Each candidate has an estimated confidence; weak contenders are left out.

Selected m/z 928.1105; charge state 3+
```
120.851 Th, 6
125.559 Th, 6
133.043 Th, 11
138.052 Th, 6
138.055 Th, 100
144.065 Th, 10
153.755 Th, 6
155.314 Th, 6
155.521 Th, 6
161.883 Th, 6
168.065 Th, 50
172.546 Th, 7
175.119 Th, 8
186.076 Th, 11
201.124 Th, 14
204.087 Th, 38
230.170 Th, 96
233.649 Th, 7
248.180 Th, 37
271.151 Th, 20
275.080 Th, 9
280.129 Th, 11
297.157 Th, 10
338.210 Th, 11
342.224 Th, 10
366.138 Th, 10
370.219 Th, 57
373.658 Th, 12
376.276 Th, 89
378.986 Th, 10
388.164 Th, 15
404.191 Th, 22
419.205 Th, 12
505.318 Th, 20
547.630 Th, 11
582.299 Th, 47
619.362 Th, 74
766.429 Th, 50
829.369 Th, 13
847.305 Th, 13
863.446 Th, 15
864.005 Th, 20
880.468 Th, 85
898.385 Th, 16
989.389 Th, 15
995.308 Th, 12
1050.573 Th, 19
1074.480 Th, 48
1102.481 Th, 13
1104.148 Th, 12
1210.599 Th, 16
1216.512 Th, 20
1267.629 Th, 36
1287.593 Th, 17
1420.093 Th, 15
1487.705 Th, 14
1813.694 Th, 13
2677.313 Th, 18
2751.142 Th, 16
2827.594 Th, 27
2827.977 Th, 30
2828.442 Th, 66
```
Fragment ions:
y_1 376.276
y_2 505.318
y_3 619.362
y_4 766.429
y_5 880.468
y_7 1050.573
y_8 1210.599
y_9 1267.629
b_2 271.151
b_3 370.219
b_5 582.299
b_7 829.369
b_8 989.389
b_9 1102.481
b_10 1216.512
y_5-17 863.446
a_3 342.224
a_9 1074.480
int GC(cam)G 275.080
int C(cam)IN 388.164
immonium C(cam) 133.043
cleaved tag 230.170
Peptide: NRVPDSC(cam)C(cam)INVTVGC(cam)GINFNEK(tmt)
ID confidence: 99%
Alternative assignments: nothing close
Modified residues: carbamidomethylation on C7, carbamidomethylation on C8, carbamidomethylation on C15 and a TMT 6/10/11-plex tag on K22
From protein: CD63 antigen (CD63, P08962)
Residues: 163-184
Taxon: Homo sapiens
Neutral mass: 2781.310 Da

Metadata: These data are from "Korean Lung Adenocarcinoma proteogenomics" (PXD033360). Species sampled: Homo sapiens. Sample details: material: lung tissue; clinical group: never-smoker lung adenocarcinoma without EGFR or ALK alteration; extract: tryptic peptides, high-pH reversed-phase fraction, global proteome; fraction: 7. Cleavage enzyme: trypsin. Measured on Q Exactive (HCD).